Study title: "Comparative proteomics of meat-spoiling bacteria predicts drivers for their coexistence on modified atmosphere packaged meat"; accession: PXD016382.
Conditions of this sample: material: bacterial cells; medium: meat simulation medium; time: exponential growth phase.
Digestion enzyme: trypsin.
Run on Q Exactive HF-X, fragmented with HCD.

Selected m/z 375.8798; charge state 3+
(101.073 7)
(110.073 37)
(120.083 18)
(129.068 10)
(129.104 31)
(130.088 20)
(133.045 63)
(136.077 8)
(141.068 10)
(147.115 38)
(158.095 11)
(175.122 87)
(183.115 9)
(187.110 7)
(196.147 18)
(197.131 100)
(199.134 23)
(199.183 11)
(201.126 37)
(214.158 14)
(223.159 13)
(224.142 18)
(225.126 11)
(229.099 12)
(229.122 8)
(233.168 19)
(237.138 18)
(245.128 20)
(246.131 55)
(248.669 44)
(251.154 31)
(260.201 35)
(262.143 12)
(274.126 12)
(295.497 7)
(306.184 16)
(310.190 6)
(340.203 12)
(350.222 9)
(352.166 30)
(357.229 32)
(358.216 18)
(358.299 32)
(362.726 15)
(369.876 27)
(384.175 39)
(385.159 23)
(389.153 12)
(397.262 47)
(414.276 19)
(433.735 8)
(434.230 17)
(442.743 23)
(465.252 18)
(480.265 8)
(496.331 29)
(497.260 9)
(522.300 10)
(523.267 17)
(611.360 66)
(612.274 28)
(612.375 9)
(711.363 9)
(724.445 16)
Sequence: QLC(+57.02)LDVHLK [0.99]
Formula: C49H84N14O14S
Mass error: +14.5 ppm
Share of listed intensity explained: 63%
Cleavages seen: 7 of 8
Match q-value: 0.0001
Peak identities:
611.360: y5
133.045: Imm-C(cam)
246.131: int(LC(+57.02)-28)
397.262: y3
248.669: y4^2
384.175: b3-18
147.115: y1
201.126: int(LD-28)
110.073: Imm-H
260.201: y2
129.104: y1-18
251.154: int(HL)
352.166: int(DVH)
496.331: y4
369.876: precursor-18^3
385.159: b3-17
442.743: y7^2
199.134: y3^2
130.088: y1-17
237.138: int(VH)
465.252: int(LDVH)
224.142: b2-18
434.230: y7-17^2
306.184: y5^2
724.445: y6
362.726: y6^2
214.158: a2
223.159: int(HL-28)
389.153: int(C(+57.02)LD)
274.126: int(LC(+57.02))
225.126: b2-17
350.222: int(VHL)
497.260: b4-18
711.363: b6-18
229.122: int(LD)
433.735: y7-18^2
101.073: a1
295.497: y7^3